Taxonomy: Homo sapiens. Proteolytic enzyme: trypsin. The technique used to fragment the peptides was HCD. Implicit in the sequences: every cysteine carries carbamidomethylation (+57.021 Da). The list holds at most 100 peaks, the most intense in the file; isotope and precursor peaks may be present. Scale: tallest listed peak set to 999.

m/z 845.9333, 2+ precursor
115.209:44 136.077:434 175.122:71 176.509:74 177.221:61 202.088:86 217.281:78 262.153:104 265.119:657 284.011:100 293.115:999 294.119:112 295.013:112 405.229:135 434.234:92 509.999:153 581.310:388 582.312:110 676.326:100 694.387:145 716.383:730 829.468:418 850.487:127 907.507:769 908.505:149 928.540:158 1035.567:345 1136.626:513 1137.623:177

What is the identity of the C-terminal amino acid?
It is arginine (R).

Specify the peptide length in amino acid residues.
The peptide is 15 residues long.

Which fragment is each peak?
Y immonium 136.077, y1 175.122, y2 262.153, a2 265.119, b2 293.115, b2+i 294.119, y4 434.234, y5 581.310, y5+i 582.312, y6 694.387, y8 850.487, y9 907.507, y9+i 908.505, y10 1035.567, y11 1136.626, y11+i 1137.623

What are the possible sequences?
YEVYTQGGVIFATSR
P(correct): 0.99
Also possible: n/a

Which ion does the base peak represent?
For m/z 293.115, the assignment is b2: the first 2 residues (YE), charge 1+.

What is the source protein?
DNA repair endonuclease XPF (ERCC4, Q92889), residues 98 to 112.